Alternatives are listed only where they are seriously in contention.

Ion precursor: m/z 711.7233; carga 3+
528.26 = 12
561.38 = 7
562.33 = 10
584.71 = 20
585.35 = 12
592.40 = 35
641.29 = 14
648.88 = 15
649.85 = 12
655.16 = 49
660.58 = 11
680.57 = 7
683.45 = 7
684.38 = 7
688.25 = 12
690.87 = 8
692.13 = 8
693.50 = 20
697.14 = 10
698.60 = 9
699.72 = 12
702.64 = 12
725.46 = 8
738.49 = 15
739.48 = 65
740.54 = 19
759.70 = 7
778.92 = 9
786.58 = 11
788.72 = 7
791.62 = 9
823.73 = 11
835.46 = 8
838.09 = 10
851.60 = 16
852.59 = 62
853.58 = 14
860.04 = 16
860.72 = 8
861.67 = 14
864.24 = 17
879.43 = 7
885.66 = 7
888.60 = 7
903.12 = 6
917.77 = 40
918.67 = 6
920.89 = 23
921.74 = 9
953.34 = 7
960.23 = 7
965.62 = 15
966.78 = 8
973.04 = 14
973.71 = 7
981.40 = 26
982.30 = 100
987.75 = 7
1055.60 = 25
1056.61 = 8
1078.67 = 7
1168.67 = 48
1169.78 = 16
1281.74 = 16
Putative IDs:
1. AVEDFK(+8)DLEIILFGDEK(+8)K(+8) (almost certain, 99%)
PTMs: a heavy SILAC label on K6, a heavy SILAC label on K17 and a heavy SILAC label on K18 | Calculated monoisotopic mass: 2132.1467 Da | Precursor mass error: +0.6 ppm | Bond coverage: 9 of 17 | Neutral mass: 2132.148 Da | Order not shown by the fragments: A1-V2, K6-E9, G14-K18
Fragment matches: 592.40 y5 | 739.48 y6 | 852.59 y7 | 965.62 y8 | 1078.67 y9 | 786.58 y13²⁺ | 860.04 y14²⁺ | 917.77 y15²⁺ | 982.30 y16²⁺ | 655.16 y16³⁺ | 562.33 b5 | 1055.60 b9 | 528.26 b9²⁺ | 1168.67 b10 | 1281.74 b11 | 641.29 b11²⁺ | 835.46 y7-NH3 | 740.54 y6 iso1 | 853.58 y7 iso1 | 966.78 y8 iso1 | 1056.61 b9 iso1 | 1169.78 b10 iso1

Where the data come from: The sample material stems from Staphylococcus aureus subsp. aureus str. Newman. The protease here was trypsin. Peptides were fragmented with CID. Fragments were measured at unit resolution, so match them within 0.5 m/z.